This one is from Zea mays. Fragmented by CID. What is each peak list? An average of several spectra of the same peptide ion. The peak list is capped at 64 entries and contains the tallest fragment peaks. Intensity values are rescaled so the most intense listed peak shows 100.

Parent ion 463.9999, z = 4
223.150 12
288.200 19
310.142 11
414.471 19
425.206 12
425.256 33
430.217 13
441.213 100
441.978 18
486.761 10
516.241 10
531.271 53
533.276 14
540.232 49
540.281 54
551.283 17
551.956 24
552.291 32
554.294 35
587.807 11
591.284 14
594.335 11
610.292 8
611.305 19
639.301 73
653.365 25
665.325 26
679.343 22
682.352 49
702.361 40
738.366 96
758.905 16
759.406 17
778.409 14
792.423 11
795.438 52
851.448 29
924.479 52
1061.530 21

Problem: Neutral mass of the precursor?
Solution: Mass (neutral) 1851.970 Da, computed as (m/z − 1.00728) × 4.

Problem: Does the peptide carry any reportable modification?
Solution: No, none to report.

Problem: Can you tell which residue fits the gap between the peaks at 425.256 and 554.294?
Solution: The residue mass of glutamate (E) is 129.043, which matches the gap of 129.038.

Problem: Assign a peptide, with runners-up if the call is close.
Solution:
1. AQHLTQIHELQEHLR: very strong, 99%

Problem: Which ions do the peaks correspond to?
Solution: 288.200 y2; 425.256 y3; 554.294 y4; 682.352 y5; 795.438 y6; 924.479 y7; 1061.530 y8; 531.271 y8(2+); 587.807 y9(2+); 702.361 y11(2+); 758.905 y12(2+); 551.956 y13(3+); 551.283 b5; 679.343 b6; 792.423 b7; 665.325 y5-17; 778.409 y6-17; 533.276 b5-18; 552.291 y13(3+) M+1; 759.406 y12(2+) M+1